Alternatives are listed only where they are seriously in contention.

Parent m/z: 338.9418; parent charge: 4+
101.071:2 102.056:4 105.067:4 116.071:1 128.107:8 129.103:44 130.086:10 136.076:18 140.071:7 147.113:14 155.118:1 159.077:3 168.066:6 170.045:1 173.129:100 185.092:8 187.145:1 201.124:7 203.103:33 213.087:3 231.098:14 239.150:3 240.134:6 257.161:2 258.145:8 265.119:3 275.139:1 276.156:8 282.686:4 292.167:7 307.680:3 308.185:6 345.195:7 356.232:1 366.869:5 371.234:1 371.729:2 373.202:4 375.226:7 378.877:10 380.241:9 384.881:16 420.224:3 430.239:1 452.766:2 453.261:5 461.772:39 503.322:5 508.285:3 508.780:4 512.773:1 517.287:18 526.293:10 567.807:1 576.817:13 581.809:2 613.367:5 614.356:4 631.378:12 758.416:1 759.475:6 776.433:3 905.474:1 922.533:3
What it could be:
1. SITEYKQKVEK (99%)
Mods: none | Calculated monoisotopic mass: 1351.7347 Da | Bonds covered: 9 of 10 | Protein: Beta-casein (CSN2, P05814) | Location: 28-38 | Protein's organism: Homo sapiens | Order not shown by the fragments: S1-I2
Peak annotations:
| m/z | ion |
|---|---|
| 147.113 | y1 +K |
| 276.156 | y2 +E |
| 375.226 | y3 +V |
| 503.322 | y4 +K |
| 631.378 | y5 +Q |
| 759.475 | y6 +K |
| 380.241 | y6(2+) |
| 922.533 | y7 +Y |
| 461.772 | y7(2+) |
| 308.185 | y7(3+) |
| 526.293 | y8(2+) +E |
| 576.817 | y9(2+) +T |
| 384.881 | y9(3+) |
| 201.124 | b2 +SI |
| 129.103 | y1-18 |
| 130.086 | y1-17 |
| 258.145 | y2-18 |
| 613.367 | y5-18 |
| 614.356 | y5-17 |
| 307.680 | y5-17(2+) |
| 371.234 | y6-18(2+) |
| 371.729 | y6-17(2+) |
| 452.766 | y7-18(2+) |
| 453.261 | y7-17(2+) |
| 517.287 | y8-18(2+) |
| 567.807 | y9-18(2+) |
| 173.129 | a2 |
| 203.103 | internal TE-28 |
| 213.087 | internal TE-18 |
| 231.098 | internal TE |
| 257.161 | internal KQ |
| 292.167 | internal YK |
| 356.232 | internal QKV |
| 420.224 | internal YKQ |
| 101.071 | imm Q |
| 102.056 | imm E |
| 136.076 | imm Y |

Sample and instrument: The sample originates from Homo sapiens. Conditions of this sample: material: breast milk. Ions fragmented via HCD.